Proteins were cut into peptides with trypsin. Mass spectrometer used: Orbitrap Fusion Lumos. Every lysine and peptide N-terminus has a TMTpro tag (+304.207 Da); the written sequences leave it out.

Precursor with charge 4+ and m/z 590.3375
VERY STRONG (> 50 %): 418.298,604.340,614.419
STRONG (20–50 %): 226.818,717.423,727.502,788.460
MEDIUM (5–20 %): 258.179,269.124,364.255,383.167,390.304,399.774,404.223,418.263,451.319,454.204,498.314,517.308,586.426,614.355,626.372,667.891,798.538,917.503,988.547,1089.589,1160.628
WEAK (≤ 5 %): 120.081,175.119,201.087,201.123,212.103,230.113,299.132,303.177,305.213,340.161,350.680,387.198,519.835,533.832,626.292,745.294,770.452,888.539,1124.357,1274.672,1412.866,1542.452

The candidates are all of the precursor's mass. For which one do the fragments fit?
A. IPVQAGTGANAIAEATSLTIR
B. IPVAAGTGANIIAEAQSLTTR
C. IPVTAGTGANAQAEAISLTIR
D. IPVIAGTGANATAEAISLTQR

D

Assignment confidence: 99%
Peak labels:
ion	m/z
y1+	175.119
y2+	303.177
y3+	404.223
y4+	517.308
y5+	604.340
y6+	717.423
y7+	788.460
y8+	917.503
y9+	988.547
y10+	1089.589
y11+	1160.628
y12+	1274.672
b1+	418.298
b3+	614.419
b4+	727.502
b5+	798.538
y3-NH3+	387.198
y7-H2O+	770.452
a1+	390.304
a3+	586.426
int(AE)	201.087
int(IS)	201.123
int(TQ-H2O)	212.103
int(TQ)	230.113
cleaved tag	305.213